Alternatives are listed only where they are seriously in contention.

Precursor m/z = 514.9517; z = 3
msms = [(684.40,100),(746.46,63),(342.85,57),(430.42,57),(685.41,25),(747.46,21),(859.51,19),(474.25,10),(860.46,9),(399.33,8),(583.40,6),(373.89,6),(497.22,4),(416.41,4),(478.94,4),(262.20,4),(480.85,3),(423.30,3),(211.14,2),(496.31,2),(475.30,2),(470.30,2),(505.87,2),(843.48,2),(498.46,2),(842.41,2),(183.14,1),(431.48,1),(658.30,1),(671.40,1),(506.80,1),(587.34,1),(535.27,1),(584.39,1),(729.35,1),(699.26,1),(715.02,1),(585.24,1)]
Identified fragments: 262.20 -> y2+; 474.25 -> y4+; 684.40 -> y6+; 342.85 -> y6++; 399.33 -> y7++; 480.85 -> y8++; 470.30 -> b4+; 583.40 -> b5+; 746.46 -> b6+; 373.89 -> b6++; 859.51 -> b7+; 430.42 -> b7++; 478.94 -> b8++; 211.14 -> b2-H2O+; 475.30 -> y4+ isotope; 584.39 -> b5+ isotope; 685.41 -> y6+ isotope; 747.46 -> b6+ isotope; 860.46 -> b7+ isotope
First choice: LDQLIYIPLPDDK (0.99)
Calculated mass: 1541.8341 Da
Matched intensity: 92%
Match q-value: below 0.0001
Order taken from the database: L1-L4, P10-D11, D12-K13

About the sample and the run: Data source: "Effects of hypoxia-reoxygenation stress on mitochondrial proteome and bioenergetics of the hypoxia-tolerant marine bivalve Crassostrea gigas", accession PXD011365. Organism: Magallana gigas. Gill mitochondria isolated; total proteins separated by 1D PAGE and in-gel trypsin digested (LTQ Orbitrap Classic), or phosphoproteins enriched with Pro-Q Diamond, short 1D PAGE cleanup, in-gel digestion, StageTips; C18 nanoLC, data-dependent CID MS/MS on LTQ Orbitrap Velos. Conditions of this sample: material: gill mitochondria; extract: phosphoprotein-enriched mitochondrial proteins. The proteins had been digested by trypsin. MS2 resolution: low (0.5 m/z tolerance).